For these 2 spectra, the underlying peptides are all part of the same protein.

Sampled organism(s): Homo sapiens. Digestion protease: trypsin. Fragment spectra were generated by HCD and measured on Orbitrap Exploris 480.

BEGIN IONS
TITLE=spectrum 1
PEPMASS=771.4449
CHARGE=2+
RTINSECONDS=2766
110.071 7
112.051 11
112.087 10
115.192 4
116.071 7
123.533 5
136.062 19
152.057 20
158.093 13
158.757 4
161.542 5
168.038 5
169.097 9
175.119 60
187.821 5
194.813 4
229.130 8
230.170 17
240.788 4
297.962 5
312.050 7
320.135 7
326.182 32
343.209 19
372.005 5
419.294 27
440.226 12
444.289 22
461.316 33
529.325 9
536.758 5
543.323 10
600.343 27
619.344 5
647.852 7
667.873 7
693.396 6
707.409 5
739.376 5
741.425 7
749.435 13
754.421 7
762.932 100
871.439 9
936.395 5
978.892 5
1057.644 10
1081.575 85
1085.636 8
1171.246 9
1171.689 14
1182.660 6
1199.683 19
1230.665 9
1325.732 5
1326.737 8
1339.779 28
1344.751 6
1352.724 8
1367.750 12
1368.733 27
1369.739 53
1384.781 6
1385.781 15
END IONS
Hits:
* (+304.21)-RPLGTQQNPAR, probability 95%
Identified fragments: 112.087 imm R-NH3, 158.093 y1-NH3, 169.097 int(PA), 175.119 y1, 229.130 y2-NH3, 326.182 y3-NH3, 343.209 y3, 440.226 y4-NH3, 461.316 b1, 543.323 b7++, 600.343 b8++, 762.932 precursor-NH3++, 871.439 y8, 1057.644 a7, 1081.575 y10, 1085.636 b7, 1171.689 a8, 1182.660 b8-NH3, 1199.683 b8

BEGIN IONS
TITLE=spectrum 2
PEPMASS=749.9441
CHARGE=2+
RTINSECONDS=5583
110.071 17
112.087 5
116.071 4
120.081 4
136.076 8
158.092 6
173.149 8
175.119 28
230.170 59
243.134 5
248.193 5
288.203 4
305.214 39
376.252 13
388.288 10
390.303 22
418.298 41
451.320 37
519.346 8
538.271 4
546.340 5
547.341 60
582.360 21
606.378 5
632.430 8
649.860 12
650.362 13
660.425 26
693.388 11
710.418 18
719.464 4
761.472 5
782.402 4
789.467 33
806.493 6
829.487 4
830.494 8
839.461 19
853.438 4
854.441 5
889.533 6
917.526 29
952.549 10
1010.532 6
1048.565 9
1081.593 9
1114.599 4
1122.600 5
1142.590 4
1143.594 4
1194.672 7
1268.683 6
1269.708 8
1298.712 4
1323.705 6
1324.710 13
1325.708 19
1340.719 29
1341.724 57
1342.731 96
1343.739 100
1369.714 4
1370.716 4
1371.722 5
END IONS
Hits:
* (+304.21)-LEIEQMK(+304.21), probability 99%
Identified fragments: 305.214 intact tag, 390.303 a1, 418.298 b1, 451.320 y1, 519.346 a2, 547.341 b2, 582.360 y2, 632.430 a3, 660.425 b3, 693.388 y3-NH3, 710.418 y3, 761.472 a4, 789.467 b4, 839.461 y4, 889.533 a5, 917.526 b5, 952.549 y5, 1048.565 b6, 1081.593 y6

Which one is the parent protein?
Collagen alpha-1(V) chain (COL5A1, P20908).